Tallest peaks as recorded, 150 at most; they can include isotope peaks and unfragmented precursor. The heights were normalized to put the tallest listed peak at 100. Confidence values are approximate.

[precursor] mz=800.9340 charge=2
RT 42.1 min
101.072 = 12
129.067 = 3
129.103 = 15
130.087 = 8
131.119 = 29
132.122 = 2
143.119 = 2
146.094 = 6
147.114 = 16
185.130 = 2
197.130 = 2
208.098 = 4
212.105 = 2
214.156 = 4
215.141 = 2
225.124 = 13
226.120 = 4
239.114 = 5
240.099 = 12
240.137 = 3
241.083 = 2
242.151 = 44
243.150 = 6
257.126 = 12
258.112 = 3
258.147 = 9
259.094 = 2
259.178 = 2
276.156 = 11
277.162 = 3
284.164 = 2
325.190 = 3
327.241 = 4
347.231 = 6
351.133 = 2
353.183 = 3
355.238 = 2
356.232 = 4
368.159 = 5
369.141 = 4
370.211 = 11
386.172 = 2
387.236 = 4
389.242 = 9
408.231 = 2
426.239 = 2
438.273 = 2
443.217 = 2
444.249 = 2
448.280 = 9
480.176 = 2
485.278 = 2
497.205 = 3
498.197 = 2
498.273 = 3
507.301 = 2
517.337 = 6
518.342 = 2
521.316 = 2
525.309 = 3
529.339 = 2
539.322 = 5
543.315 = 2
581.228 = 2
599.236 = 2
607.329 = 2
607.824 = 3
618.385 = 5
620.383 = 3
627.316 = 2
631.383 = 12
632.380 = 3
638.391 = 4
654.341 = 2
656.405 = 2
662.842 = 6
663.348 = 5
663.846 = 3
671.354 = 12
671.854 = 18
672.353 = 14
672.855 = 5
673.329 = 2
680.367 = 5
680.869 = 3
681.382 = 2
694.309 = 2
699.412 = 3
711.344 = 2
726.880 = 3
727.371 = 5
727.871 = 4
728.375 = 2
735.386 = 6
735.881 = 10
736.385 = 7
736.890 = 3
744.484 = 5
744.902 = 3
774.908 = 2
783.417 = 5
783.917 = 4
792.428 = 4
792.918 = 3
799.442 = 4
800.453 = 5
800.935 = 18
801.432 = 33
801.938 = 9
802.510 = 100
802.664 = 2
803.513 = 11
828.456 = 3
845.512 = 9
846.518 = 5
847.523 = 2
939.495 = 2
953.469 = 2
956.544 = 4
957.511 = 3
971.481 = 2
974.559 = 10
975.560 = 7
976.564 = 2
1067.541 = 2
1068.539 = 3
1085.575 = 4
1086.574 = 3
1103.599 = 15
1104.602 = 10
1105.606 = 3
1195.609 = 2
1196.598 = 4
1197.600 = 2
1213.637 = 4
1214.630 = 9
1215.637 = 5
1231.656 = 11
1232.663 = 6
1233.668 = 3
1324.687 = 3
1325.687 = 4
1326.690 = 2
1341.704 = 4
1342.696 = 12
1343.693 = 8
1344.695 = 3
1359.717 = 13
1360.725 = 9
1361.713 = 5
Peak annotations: 147.114 [y1+]; 276.156 [y2+]; 389.242 [y3+]; 517.337 [y4+]; 631.383 [y5+]; 845.512 [y7+]; 974.559 [y8+]; 1103.599 [y9+]; 1231.656 [y10+]; 1359.717 [y11+]; 680.367 [y11++]; 242.151 [b2+]; 370.211 [b3+]; 498.273 [b4+]; 627.316 [b5+]; 129.103 [y1-H2O+]; 130.087 [y1-NH3+]; 258.147 [y2-H2O+]; 956.544 [y8-H2O+]; 1214.630 [y10-NH3+]; 607.329 [y10-H2O++]; 607.824 [y10-NH3++]; 1341.704 [y11-H2O+]; 1342.696 [y11-NH3+]; 671.354 [y11-H2O++]; 671.854 [y11-NH3++]; 735.386 [y12-H2O++]; 735.881 [y12-NH3++]; 225.124 [b2-NH3+]; 353.183 [b3-NH3+]; 953.469 [b8-NH3+]; 1195.609 [b10-NH3+]; 214.156 [a2+]; 792.428 [precursor-NH3++]; 800.935 [precursor++]; 197.130 [TI-H2O internal]; 215.141 [TI internal]; 240.099 [QE-H2O internal]; 241.083 [EE-H2O internal]; 257.126 [QQ internal]; 258.112 [QE internal]; 259.094 [EE internal]; 356.232 [INK internal]; 368.159 [QQE-H2O internal]; 386.172 [QQE internal]; 485.278 [NKLE internal]; 101.072 [Imm-Q]; 277.162 [y2+ 13C]; 518.342 [y4+ 13C]; 672.353 [y11-NH3++ 13C]; 672.855 [y11-NH3++ 13C2]; 680.869 [y11++ 13C]; 736.385 [y12-NH3++ 13C]; 736.890 [y12-NH3++ 13C2]; 801.432 [precursor++ 13C]; 801.938 [precursor++ 13C2]; 846.518 [y7+ 13C]; 847.523 [y7+ 13C2]; 975.560 [y8+ 13C]; 976.564 [y8+ 13C2]; 1104.602 [y9+ 13C]; 1105.606 [y9+ 13C2]; 1215.637 [y10-NH3+ 13C]; 1232.663 [y10+ 13C]; 1233.668 [y10+ 13C2]; 1343.693 [y11-NH3+ 13C]; 1344.695 [y11-NH3+ 13C2]; 1360.725 [y11+ 13C]
Peptide call: LQQQEETINKLEK (very high, 99%)
Mods: none
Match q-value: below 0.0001
Protein: ATPase inhibitor, mitochondrial (CAALFM_C104360CA, A0A1D8PD97)
Taxon: Candida albicans
Order taken from the database: L1-Q2, T7-I8

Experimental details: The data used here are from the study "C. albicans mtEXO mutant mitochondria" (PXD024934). Sample: Candida albicans. Sample conditions: material: isolated mitochondria; extract: FASP trypsin digest. Peptides were generated by digestion with trypsin. Setup: LTQ Orbitrap Elite, HCD.